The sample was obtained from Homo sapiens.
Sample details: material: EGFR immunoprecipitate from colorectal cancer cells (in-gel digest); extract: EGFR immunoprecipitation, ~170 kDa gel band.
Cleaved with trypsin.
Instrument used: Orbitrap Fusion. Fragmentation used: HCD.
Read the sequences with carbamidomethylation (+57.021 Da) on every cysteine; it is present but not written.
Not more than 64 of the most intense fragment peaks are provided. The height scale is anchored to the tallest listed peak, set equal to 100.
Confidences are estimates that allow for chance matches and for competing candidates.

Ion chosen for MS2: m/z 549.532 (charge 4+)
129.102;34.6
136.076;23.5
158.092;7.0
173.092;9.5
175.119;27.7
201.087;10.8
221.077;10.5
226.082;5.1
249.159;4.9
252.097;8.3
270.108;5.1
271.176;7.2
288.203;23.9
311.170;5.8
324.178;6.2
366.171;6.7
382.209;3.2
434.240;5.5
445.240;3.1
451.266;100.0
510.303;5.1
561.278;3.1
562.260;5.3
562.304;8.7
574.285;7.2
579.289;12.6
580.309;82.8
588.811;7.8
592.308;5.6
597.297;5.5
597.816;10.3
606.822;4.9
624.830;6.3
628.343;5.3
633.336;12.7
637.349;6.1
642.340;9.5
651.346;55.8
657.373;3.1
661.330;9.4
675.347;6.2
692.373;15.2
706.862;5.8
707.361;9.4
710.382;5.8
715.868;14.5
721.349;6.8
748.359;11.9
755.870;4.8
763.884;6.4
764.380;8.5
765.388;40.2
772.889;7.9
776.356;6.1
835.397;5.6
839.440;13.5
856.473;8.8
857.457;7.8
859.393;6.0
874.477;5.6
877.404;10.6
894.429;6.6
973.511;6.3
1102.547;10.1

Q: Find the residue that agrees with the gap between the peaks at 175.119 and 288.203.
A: Measured gap 113.084 versus residue mass 113.084: a match to leucine or isoleucine (L/I).

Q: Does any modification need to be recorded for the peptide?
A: No, nothing to report.

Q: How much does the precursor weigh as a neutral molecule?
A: Result 2194.099 Da; calc: (m/z − 1.00728) × 4.

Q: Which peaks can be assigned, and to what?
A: 175.119 y1, 288.203 y2, 451.266 y3, 580.309 y4, 651.346 y5, 765.388 y6, 894.429 y7, 201.087 b2, 597.297 b6, 710.382 b7, 857.457 b8, 715.868 b14^2, 772.889 b15^2, 158.092 y1-NH3, 271.176 y2-NH3, 434.240 y3-NH3, 562.304 y4-H2O, 633.336 y5-H2O, 748.359 y6-NH3, 877.404 y7-NH3, 311.170 b3-H2O, 579.289 b6-H2O, 692.373 b7-H2O, 839.440 b8-H2O, 606.822 b12-H2O^2, 642.340 b13-H2O^2, 706.862 b14-H2O^2, 763.884 b15-H2O^2, 764.380 b15-NH3^2, 173.092 a2, 382.209 internal-PNGI, 657.373 internal-PNGIFK, 136.076 immonium Y, 707.361 b14-H2O^2+i

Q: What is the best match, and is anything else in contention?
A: EAKPNGIFKGSTAENAEYLR (confident)